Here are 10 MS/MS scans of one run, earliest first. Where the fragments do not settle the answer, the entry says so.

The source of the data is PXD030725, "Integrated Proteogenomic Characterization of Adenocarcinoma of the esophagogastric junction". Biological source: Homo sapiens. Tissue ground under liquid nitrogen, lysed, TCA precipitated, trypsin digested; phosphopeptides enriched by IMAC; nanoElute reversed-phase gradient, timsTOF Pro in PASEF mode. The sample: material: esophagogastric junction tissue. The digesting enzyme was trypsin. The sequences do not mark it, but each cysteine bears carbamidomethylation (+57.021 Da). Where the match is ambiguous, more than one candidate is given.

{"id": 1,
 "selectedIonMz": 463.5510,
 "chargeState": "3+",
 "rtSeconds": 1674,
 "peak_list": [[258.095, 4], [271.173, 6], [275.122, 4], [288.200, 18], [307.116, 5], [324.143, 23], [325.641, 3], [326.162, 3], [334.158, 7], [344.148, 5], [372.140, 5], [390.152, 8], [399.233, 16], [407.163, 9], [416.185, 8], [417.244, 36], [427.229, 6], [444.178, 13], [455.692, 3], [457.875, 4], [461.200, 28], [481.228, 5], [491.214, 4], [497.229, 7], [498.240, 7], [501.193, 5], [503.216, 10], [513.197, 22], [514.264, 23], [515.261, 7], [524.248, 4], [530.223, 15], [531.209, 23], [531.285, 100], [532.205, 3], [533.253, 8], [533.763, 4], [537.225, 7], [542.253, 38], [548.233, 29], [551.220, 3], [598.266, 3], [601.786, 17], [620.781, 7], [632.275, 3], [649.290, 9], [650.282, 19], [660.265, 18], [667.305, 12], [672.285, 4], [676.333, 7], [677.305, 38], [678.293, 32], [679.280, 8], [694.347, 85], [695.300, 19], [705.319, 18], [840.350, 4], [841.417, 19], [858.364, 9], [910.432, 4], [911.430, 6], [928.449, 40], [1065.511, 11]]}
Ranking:
- SCALAEDPQELR (high, 85%)
What each peak is: y2-NH3 (271.173), y2 (288.200), y3-H2O (399.233), y3 (417.244), prec-NH3 3+ (457.875), b6 (632.275)

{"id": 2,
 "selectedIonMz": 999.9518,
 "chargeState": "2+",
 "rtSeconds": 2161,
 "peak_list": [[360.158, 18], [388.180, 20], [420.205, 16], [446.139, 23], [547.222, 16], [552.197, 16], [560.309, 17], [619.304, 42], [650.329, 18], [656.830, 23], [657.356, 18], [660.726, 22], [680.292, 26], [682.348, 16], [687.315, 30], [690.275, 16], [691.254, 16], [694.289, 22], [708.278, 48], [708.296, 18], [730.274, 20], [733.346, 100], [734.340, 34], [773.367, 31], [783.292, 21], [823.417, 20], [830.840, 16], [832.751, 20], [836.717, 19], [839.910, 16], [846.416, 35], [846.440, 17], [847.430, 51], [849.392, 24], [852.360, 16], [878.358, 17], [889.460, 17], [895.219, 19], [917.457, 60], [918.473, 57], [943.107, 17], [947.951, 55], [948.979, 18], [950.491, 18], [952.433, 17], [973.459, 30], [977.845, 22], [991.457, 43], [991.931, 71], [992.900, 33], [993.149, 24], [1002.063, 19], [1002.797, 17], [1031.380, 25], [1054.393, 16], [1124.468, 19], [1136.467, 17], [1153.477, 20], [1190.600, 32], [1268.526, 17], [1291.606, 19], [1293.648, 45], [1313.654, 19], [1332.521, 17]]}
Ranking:
- VSDGGEYTCIAINQAGESK (high, 90%)
What each peak is: y4 (420.205), y6 (619.304), b7-H2O (690.275), b7 (708.278), y7 (733.346), y8 (846.440), y16 2+ (849.392), y9 (917.457), prec-NH3 2+ (991.457), b11 (1153.477), y11 (1190.600), y12 (1291.606)

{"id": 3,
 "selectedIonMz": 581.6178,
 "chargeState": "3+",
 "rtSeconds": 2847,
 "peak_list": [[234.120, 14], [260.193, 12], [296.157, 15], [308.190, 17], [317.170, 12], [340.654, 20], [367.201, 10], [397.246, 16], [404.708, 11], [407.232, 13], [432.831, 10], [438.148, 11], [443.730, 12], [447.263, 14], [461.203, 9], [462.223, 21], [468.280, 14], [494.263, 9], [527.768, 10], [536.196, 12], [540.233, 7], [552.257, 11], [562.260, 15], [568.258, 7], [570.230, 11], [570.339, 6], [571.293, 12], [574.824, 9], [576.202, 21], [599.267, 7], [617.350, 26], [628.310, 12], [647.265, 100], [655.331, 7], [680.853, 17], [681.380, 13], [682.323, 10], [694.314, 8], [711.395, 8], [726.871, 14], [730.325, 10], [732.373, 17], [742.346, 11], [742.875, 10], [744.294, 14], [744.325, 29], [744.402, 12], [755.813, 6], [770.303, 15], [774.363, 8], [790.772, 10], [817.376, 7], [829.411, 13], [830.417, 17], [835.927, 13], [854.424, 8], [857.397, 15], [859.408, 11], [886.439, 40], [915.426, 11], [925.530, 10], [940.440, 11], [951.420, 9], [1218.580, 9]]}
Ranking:
- KMEEEPLGPDLEDLK (high, 90%)
What each peak is: y2 (260.193), y8 2+ (443.730), y5 (617.350), b5 (647.265), y6 (732.373), b13 2+ (742.346), b6 (744.325), y7 (829.411), b7 (857.397), y8 (886.439)

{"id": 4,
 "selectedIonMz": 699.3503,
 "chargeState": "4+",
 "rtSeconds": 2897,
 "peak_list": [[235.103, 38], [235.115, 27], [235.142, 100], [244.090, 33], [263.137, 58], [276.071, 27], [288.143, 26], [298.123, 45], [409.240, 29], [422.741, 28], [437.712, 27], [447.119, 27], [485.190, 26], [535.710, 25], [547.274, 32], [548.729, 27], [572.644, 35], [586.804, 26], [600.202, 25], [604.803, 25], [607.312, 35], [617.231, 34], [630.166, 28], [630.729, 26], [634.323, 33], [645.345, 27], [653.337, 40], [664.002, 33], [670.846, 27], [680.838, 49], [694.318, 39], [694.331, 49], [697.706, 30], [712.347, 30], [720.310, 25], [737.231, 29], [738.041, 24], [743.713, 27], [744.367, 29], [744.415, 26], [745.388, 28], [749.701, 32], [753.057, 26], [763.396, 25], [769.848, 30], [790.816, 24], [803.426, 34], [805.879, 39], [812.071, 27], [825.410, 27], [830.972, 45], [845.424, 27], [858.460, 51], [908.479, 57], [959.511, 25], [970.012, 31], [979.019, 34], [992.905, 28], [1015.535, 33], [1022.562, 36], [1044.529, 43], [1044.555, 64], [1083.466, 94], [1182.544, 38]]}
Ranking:
- YVVADCGGGTVDLTVHQLEQPHGTLK (low, 60%)
What each peak is: a2 (235.142), b2 (263.137), y15 3+ (572.644), y13 2+ (744.415), y21 3+ (749.701), y7-NH3 (763.396), y15 2+ (858.460), y19 2+ (1015.535), y9 (1022.562)

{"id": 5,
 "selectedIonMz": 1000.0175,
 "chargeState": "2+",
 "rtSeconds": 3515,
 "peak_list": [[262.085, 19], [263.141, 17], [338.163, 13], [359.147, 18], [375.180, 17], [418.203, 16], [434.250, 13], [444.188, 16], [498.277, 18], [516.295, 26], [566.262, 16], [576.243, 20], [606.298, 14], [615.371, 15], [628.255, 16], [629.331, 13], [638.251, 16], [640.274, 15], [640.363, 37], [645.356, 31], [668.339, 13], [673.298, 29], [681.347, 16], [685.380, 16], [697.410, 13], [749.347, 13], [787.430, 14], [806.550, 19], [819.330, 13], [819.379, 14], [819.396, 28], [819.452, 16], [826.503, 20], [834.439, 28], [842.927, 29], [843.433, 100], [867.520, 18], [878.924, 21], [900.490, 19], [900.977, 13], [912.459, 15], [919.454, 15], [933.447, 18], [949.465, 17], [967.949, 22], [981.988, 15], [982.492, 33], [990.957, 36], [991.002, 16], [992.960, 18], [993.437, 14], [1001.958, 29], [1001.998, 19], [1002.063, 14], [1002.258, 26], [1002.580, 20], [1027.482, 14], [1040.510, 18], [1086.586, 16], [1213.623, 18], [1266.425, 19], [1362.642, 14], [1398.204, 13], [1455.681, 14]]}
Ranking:
- SNLPCTPVLVVATQTDQR (low, 60%)
- DLVRVCENIPIVLCGNK (very low, 5%)
What each peak is for the first candidate: y3 (418.203), b6 (673.298), y7 (819.396), y15-NH3 2+ (834.439), y15 2+ (842.927), b9 (982.492), prec-H2O 2+ (991.002)

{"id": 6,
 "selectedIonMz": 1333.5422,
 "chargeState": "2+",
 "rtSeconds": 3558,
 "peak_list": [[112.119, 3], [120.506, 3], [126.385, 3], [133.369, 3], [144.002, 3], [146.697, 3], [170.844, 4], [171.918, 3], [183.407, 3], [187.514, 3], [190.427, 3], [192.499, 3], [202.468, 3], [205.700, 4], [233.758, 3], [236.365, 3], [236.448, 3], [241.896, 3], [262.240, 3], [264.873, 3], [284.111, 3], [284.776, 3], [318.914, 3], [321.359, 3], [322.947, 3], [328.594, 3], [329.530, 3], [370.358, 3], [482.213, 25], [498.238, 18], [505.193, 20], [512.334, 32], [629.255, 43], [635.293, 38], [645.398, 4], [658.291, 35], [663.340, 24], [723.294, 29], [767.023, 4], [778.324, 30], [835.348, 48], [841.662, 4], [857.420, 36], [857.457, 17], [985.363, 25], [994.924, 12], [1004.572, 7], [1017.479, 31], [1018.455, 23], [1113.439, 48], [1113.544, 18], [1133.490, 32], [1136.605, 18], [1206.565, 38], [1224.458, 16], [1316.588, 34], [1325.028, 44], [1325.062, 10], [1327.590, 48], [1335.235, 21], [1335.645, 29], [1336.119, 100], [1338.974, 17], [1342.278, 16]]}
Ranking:
- EEQLYDGYDEEYDCPILDEDR (high, 90%)
What each peak is: b6 (778.324), b7 (835.348), y8 (1017.479), b9 (1113.439), b10-H2O (1224.458), prec-NH3 2+ (1325.028)

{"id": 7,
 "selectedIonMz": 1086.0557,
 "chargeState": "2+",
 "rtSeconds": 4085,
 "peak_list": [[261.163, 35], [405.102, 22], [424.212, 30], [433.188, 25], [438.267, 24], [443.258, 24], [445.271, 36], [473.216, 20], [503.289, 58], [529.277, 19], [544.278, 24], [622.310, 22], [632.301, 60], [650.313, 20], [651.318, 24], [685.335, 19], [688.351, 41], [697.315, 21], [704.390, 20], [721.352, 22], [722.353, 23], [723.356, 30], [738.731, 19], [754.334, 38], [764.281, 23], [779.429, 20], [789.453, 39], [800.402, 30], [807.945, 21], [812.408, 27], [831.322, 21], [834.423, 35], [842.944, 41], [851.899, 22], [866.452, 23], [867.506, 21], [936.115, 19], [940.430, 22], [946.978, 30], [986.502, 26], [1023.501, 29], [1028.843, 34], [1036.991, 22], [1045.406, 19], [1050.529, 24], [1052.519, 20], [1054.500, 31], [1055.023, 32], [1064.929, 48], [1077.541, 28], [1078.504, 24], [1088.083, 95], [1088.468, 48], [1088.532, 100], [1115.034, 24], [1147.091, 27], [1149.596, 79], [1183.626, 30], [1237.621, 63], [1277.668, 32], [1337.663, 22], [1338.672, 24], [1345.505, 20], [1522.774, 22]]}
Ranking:
- AQSLSYALTSPDASYLGSIAR (very high, 99%)
What each peak is: y5 (503.289), b6-H2O (632.301), b6 (650.313), b7 (721.352), y7 (779.429), b8 (834.423), y16 2+ (842.944), y19 2+ (986.502), y20 2+ (1050.529), y10 (1052.519), prec-NH3 2+ (1077.541), y11 (1149.596), y13 (1337.663), y13 isotope (1338.672)

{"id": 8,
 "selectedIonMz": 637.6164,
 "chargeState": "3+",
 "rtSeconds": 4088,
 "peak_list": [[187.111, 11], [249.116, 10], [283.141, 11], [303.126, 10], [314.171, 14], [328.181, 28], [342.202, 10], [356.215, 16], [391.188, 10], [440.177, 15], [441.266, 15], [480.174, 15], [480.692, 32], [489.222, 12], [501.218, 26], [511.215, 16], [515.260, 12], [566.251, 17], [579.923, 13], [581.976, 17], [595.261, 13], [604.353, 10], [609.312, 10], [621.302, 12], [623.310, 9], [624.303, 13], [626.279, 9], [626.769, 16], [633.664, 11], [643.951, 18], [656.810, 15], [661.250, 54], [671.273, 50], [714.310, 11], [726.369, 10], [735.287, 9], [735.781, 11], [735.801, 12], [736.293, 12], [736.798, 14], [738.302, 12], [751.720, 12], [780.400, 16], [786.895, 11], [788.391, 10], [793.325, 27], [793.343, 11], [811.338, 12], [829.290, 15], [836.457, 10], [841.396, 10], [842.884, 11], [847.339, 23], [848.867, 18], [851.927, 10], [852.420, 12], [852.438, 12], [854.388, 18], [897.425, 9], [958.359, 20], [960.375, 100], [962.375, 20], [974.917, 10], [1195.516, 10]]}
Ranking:
- DVVIQDDDVECTM(ox)VEK (low, 55%)
What each peak is: a2 (187.111), b3 (314.171), y14 3+ (566.251), y5 (623.310), y14 2+ (848.867)

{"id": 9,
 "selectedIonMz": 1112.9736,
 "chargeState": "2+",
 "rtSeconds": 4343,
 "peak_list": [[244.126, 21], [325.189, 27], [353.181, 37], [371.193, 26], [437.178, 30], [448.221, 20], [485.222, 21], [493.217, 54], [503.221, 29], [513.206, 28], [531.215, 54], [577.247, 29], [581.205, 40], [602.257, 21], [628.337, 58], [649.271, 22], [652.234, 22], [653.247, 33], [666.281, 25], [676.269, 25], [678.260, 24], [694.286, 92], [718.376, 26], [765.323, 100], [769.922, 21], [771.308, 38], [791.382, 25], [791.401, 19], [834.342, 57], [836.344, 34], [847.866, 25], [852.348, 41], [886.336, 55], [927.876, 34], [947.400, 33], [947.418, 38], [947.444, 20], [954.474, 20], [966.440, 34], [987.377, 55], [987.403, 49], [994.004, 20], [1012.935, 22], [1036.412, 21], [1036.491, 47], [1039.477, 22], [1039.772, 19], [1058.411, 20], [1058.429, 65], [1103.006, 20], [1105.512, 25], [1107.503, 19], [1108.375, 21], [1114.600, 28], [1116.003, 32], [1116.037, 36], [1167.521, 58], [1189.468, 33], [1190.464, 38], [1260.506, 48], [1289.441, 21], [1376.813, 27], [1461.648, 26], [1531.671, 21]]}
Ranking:
- EAGICYASIAMATDYDCWK (very high, 99%)
What each peak is: b4-H2O (353.181), b4 (371.193), y3 (493.217), b5-H2O (513.206), b5 (531.215), b6-H2O (676.269), b6 (694.286), b7 (765.323), y5 (771.308), b8-H2O (834.342), y14 2+ (847.866), b8 (852.348), y6 (886.336), y15 2+ (927.876), b9-H2O (947.418), y7 (987.377), y17 2+ (1012.935), b10 (1036.491), y8 (1058.429), b11 (1167.521), y9 (1189.468), y9 isotope (1190.464), y10 (1260.506), y13 (1531.671)

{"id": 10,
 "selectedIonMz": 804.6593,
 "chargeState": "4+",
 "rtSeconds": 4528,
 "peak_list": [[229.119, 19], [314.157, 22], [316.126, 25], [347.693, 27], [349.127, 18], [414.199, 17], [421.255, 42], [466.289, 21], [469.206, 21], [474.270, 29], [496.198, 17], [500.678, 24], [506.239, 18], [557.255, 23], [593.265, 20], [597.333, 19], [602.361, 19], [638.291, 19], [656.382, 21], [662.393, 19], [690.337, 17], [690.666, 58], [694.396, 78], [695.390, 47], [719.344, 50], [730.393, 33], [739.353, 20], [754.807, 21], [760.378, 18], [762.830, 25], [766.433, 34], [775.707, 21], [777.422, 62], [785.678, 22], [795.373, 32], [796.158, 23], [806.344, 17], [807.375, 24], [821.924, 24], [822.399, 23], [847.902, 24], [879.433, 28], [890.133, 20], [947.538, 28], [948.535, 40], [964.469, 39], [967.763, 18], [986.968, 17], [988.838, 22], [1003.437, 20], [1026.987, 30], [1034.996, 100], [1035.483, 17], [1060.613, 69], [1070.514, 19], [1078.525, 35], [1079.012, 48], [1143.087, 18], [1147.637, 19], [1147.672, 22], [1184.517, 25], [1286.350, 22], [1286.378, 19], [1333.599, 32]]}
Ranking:
- VHAILQDLGLSPGASDVELVQHVCAAVCTR (low, 60%)
What each peak is: internal QDLG (414.199), b4 (421.255), b9 2+ (474.270), b6 (662.393), y19 3+ (690.337), y20 3+ (719.344), b15 2+ (730.393), b7 (777.422), b9 (947.538), y19 2+ (1034.996), b10 (1060.613), y20 2+ (1078.525), b11 (1147.637), y10-NH3 (1184.517)